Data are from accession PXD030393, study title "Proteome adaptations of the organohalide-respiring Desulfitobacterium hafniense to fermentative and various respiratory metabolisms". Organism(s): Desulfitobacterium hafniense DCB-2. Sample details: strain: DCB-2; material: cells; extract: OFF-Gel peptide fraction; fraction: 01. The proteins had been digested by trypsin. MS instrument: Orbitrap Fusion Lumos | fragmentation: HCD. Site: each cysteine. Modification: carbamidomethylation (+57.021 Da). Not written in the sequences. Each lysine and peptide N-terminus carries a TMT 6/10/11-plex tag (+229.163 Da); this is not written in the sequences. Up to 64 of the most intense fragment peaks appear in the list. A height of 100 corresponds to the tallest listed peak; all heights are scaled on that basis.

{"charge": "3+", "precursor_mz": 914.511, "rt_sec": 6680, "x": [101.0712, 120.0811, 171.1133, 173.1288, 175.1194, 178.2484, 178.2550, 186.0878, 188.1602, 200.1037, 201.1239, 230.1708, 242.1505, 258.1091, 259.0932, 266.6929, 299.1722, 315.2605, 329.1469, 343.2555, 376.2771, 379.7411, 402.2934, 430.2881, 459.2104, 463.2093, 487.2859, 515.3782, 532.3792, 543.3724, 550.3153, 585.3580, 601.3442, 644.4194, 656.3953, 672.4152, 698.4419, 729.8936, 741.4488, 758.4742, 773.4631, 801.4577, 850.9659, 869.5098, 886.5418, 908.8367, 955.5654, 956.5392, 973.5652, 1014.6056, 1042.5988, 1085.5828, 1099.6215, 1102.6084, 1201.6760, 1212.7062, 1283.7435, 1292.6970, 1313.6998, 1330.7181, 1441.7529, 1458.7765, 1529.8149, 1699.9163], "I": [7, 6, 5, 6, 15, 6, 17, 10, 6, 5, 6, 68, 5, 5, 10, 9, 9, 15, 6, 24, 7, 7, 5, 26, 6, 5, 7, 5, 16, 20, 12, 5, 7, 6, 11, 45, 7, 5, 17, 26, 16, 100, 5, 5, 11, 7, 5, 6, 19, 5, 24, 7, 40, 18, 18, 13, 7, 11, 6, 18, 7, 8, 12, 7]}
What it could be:
- LSIEEIQGLAQEVESQPEKR | 99%
Modified residues: only the fixed ones | Explained intensity: 87% | Protein: Tyrosine--tRNA ligase (tyrS, B8G0N6) | Protein's organism: Desulfitobacterium hafniense | Neutral mass: 2740.511 Da | Residues whose order the peaks leave open: I6-Q7, S15-Q16, P17-E18
Peak labels: [(175.1194, "y1"), (532.3792, "y2"), (266.6929, "y2^2"), (758.4742, "y4"), (379.7411, "y4^2"), (973.5652, "y6"), (487.2859, "y6^2"), (1102.6084, "y7"), (1201.6760, "y8"), (601.3442, "y8^2"), (1330.7181, "y9"), (1458.7765, "y10"), (729.8936, "y10^2"), (1529.8149, "y11"), (1699.9163, "y13"), (343.2555, "b1"), (430.2881, "b2"), (543.3724, "b3"), (672.4152, "b4"), (801.4577, "b5"), (1042.5988, "b7"), (1099.6215, "b8"), (1212.7062, "b9"), (1283.7435, "b10"), (741.4488, "y4-NH3"), (869.5098, "y5-NH3"), (956.5392, "y6-NH3"), (1085.5828, "y7-NH3"), (1313.6998, "y9-NH3"), (1441.7529, "y10-NH3"), (315.2605, "a1"), (402.2934, "a2"), (515.3782, "a3"), (644.4194, "a4"), (773.4631, "a5"), (1014.6056, "a7"), (908.8367, "parent-NH3^3"), (171.1133, "int. GL"), (173.1288, "int. SI-CO"), (186.0878, "int. QG"), (200.1037, "int. AQ"), (201.1239, "int. SI"), (242.1505, "int. IQ"), (258.1091, "int. QE"), (259.0932, "int. EE"), (299.1722, "int. IQG"), (329.1469, "int. AQE"), (459.2104, "int. SIEE"), (101.0712, "Imm-Q"), (230.1708, "whole tag")]